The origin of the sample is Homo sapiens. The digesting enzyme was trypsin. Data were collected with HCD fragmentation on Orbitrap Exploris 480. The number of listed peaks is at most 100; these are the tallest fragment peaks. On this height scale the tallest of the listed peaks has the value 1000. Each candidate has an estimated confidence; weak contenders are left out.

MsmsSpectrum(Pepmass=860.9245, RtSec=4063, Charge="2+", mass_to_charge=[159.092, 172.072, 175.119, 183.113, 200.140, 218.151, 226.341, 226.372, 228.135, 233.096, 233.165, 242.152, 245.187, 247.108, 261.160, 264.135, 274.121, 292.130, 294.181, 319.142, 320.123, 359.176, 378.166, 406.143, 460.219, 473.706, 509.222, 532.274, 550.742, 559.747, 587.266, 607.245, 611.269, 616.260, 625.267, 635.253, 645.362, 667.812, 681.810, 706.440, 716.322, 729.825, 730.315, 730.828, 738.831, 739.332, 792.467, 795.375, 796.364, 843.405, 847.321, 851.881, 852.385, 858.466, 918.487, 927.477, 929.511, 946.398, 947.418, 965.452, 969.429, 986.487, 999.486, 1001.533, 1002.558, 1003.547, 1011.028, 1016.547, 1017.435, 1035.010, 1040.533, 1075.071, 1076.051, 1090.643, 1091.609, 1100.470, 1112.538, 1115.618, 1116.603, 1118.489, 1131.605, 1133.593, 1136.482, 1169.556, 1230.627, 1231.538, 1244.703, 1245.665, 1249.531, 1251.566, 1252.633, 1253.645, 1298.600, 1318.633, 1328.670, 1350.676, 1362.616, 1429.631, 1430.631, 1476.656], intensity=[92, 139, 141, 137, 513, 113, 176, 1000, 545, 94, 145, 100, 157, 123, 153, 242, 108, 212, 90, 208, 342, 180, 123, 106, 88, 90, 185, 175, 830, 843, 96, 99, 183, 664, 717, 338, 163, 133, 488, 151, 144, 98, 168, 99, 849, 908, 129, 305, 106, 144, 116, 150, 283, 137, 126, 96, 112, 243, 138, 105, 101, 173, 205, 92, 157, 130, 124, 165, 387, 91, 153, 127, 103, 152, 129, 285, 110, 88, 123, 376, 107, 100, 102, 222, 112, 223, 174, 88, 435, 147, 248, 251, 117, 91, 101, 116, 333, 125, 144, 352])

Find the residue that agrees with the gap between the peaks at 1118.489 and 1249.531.
Peak-to-peak difference 131.042; matches methionine (M), residue mass 131.040.

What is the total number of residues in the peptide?
It contains 16 residues.

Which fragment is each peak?
245.187 [y2+], 635.253 [b6+], 946.398 [b9+], 473.706 [b9++], 1017.435 [b10+], 509.222 [b10++], 1118.489 [b11+], 559.747 [b11++], 1249.531 [b12+], 625.267 [b12++], 1362.616 [b13+], 681.810 [b13++], 1476.656 [b14+], 738.831 [b14++], 795.375 [b15++], 1100.470 [b11-H2O+], 550.742 [b11-H2O++], 616.260 [b12-H2O++], 729.825 [b14-H2O++], 730.315 [b14-NH3++], 359.176 [int(MLN)], 460.219 [int(TMLN)], 739.332 [b14++ isotope]

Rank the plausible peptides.
TSGHDHPDVATMLNIL
Estimated probability: 0.99
Could also be: none found

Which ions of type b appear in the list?
b6, b9, b10, b11, b12, b13, b14 and b15.

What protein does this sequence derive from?
Kinesin light chain 1 (KLC1, Q07866), residues 246 to 261 (shared; other genes: 1).